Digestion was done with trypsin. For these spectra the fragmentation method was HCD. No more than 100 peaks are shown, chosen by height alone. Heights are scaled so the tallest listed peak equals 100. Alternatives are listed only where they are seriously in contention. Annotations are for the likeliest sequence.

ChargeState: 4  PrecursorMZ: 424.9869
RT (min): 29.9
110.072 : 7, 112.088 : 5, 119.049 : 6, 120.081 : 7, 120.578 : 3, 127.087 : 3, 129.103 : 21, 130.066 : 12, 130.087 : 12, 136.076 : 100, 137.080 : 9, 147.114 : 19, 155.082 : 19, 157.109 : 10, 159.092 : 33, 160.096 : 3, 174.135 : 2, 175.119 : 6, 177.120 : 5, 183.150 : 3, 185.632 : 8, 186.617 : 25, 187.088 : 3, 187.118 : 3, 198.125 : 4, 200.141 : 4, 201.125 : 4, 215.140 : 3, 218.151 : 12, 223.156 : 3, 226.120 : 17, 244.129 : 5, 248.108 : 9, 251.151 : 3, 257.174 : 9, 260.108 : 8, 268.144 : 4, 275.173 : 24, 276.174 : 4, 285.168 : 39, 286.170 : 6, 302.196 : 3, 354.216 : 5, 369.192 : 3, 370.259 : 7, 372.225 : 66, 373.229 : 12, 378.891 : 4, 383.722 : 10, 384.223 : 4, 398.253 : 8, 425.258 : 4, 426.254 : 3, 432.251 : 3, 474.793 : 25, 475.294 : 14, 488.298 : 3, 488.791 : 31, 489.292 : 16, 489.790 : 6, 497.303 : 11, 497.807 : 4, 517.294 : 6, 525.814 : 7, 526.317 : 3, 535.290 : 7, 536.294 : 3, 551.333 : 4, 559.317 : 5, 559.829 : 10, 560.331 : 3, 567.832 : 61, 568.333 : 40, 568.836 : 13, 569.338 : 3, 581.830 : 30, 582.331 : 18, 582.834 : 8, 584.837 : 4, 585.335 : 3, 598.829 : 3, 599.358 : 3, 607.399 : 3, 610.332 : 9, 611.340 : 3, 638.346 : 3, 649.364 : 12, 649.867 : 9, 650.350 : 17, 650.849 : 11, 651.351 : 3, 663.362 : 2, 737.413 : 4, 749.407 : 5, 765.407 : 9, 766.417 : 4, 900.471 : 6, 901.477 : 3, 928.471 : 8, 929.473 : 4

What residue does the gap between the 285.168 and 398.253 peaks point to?
The separation is 113.085, consistent with leucine or isoleucine (L/I) at residue mass 113.084.

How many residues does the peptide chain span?
Residues: 14.

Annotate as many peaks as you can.
112.09	imm R-NH3
127.09	internal PG-CO
129.10	y(1)-H2O
130.09	y(1)-NH3
136.08	imm Y
137.08	imm Y iso1
147.11	y(1)
155.08	internal PG
159.09	imm W
160.10	imm W iso1
186.62	y(4)^2+
187.12	y(4)^2+ iso1
200.14	y(2)-H2O
201.13	y(2)-NH3
218.15	y(2)
226.12	internal PGA
257.17	a(2)
275.17	y(3)
276.17	y(3) iso1
285.17	b(2)
286.17	b(2) iso1
354.22	y(4)-H2O
369.19	internal PDR
370.26	a(3)
372.23	y(4)
373.23	y(4) iso1
383.72	b(6)^2+
384.22	b(6)^2+ iso1
398.25	b(3)
432.25	b(7)^2+
488.79	b(8)^2+
489.29	b(8)^2+ iso1
489.79	b(8)^2+ iso2
535.29	y(5)
536.29	y(5) iso1
581.83	b(9)^2+
582.33	b(9)^2+ iso1
582.83	b(9)^2+ iso2
610.33	b(5)
611.34	b(5) iso1
650.35	y(11)^2+
650.85	y(11)^2+ iso1
651.35	y(11)^2+ iso2
663.36	b(10)^2+
749.41	b(6)-NH3
765.41	internal PDRPLW
766.42	internal PDRPLW iso1

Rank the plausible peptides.
RQIPDRPLWYPGAK [high, 99%]

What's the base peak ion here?
m/z 136.076 = imm Y; the immonium ion of tyrosine.

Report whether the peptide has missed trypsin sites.
Count: 1. Location: after R1.